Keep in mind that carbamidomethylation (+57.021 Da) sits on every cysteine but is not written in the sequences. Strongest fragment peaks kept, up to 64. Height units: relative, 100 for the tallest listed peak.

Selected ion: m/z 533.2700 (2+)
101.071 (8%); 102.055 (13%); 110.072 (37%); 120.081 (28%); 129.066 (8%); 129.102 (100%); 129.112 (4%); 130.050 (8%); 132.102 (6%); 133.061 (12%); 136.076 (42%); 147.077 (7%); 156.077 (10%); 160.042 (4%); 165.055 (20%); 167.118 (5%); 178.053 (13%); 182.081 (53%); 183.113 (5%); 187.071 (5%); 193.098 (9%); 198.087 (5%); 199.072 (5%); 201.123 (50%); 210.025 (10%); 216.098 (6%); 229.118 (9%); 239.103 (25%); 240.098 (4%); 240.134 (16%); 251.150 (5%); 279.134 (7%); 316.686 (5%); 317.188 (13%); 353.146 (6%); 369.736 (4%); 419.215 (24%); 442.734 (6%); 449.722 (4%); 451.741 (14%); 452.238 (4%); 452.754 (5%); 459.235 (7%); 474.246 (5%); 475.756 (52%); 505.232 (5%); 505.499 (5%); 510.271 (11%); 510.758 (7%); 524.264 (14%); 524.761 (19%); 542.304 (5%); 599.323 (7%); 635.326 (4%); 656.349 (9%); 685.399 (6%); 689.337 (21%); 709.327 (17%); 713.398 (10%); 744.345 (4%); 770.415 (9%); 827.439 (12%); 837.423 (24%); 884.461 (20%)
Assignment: DLKREAGGGY, 0.99
Mods: none; Formula: C45H72N14O16; Error: +0.4 ppm; Share of listed intensity explained: 48%; Backbone bonds with an ion: 7 of 9; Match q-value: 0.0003; Taxon: Homo sapiens; Observed mass: 1064.525 Da; Order not shown by the fragments: R4-A6
Assigned peaks: 101.071 = int AG-CO, 102.055 = immonium E, 129.066 = int AG, 129.112 = immonium R, 136.076 = immonium Y, 182.081 = y1, 201.123 = a2, 229.118 = b2, 239.103 = y2, 353.146 = y4, 419.215 = y8²⁺, 442.734 = b9²⁺, 475.756 = y9²⁺, 524.264 = p-H2O²⁺, 524.761 = p-NH3²⁺, 685.399 = a6, 709.327 = y7, 713.398 = b6, 770.415 = b7, 827.439 = b8, 837.423 = y8, 884.461 = b9

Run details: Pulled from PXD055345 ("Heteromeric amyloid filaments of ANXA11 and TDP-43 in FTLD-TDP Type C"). Species of origin: Homo sapiens. Sample conditions: material: prefrontal cortex, sarkosyl-insoluble filament extract; clinical group: FTLD-TDP type C; extract: sarkosyl-insoluble, chymotrypsin digest; fraction: 1. Digestion enzyme: chymotrypsin. MS/MS on Q Exactive Plus, fragmentation by HCD.